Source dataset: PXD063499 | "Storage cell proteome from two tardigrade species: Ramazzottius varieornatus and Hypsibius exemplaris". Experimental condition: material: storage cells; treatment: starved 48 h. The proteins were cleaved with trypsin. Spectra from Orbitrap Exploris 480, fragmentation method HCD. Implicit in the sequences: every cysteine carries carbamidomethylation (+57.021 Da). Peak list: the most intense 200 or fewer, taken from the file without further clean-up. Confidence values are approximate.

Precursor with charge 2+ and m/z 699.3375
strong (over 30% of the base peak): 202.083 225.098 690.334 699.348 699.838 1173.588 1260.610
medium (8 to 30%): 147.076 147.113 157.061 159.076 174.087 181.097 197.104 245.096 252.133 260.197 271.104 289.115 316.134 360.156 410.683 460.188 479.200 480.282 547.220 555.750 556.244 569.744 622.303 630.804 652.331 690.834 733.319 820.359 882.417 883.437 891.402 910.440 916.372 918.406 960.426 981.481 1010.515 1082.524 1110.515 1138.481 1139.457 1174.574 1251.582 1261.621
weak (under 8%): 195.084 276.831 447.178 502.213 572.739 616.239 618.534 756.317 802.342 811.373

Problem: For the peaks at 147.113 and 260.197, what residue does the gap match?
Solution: The residue mass of leucine or isoleucine (L/I) is 113.084, which matches the gap of 113.084.

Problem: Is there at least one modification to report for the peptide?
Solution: Negative.

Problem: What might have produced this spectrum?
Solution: HSYKTEGDGYIK - confident, 99%

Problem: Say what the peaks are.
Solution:
147.113,y1
260.197,y2
480.282,y4
652.331,y6
882.417,y8
1010.515,y9
1173.588,y10
1260.610,y11
630.804,y11++
225.098,b2
1138.481,b10
569.744,b10++
622.303,y11-NH3++
197.104,a2
690.334,prec-H2O++
690.834,prec-H2O++ isotope
1261.621,y11 isotope

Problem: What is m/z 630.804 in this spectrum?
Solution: m/z 630.804 represents y11++, namely the last 11 residues (SYKTEGDGYIK), charge 2+.

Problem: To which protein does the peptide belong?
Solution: SAHS3 (RvY_01561-1, A0A1D1UKM2, Ramazzottius varieornatus), residues 117 to 128.

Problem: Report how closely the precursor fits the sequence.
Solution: The m/z calculates to 699.3384, so the error is -1.3 ppm.

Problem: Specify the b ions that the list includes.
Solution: b2 and b10.